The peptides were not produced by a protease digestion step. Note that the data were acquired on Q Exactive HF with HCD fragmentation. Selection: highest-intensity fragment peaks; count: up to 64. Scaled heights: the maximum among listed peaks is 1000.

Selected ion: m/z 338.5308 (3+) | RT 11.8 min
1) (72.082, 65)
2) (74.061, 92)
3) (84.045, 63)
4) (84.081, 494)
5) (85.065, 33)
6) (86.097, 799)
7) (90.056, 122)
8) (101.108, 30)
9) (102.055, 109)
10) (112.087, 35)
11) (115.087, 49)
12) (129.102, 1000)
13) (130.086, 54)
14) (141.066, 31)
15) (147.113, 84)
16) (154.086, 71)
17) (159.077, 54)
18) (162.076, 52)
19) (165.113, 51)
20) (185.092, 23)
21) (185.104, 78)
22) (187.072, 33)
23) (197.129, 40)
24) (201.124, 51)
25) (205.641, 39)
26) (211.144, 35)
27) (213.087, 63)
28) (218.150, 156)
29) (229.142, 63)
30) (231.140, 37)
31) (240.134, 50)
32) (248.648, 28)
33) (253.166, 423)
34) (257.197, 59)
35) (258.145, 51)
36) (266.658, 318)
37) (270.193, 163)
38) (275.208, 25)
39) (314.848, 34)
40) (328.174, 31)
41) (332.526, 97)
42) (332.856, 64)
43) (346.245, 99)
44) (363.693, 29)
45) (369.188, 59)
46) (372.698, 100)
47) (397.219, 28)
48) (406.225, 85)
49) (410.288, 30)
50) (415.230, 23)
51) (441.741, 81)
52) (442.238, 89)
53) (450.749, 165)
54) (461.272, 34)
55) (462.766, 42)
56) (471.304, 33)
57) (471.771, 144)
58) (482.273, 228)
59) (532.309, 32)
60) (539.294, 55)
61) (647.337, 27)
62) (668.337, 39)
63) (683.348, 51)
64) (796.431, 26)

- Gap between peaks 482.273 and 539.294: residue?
  A gap of 57.021 fits glycine (G), residue mass 57.021.

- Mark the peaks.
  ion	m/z
y(1) +A	90.056
y(2) +K	218.150
y(3) +K	346.245
y(5) +GE	532.309
y(5)^2	266.658
y(6) +D	647.337
y(7)^2 +P	372.698
y(8)^2 +R	450.749
b(2) +IR	270.193
b(4) +PD	482.273
b(5) +G	539.294
b(6) +E	668.337
b(7) +K	796.431
b(8)^2 +K	462.766
y(2)-NH3	201.124
y(3)-NH3^2	165.113
y(4)-H2O^2	229.142
y(5)-NH3^2	258.145
y(7)-H2O^2	363.693
y(8)-H2O^2	441.741
y(8)-NH3^2	442.238
b(2)-NH3	253.166
precursor-H2O^3	332.526
precursor-NH3^3	332.856
int(GE-CO)	159.077
int(PD-CO)	185.092
int(GE)	187.072
int(PD)	213.087
int(KK)	257.197
int(RPD)	369.188
immonium E-H2O	84.045
immonium K-NH3	84.081
immonium L/I	86.097
immonium K	101.108
immonium E	102.055
immonium R-NH3	112.087

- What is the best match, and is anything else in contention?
  1. IRPDGEKKA (confidence 99%)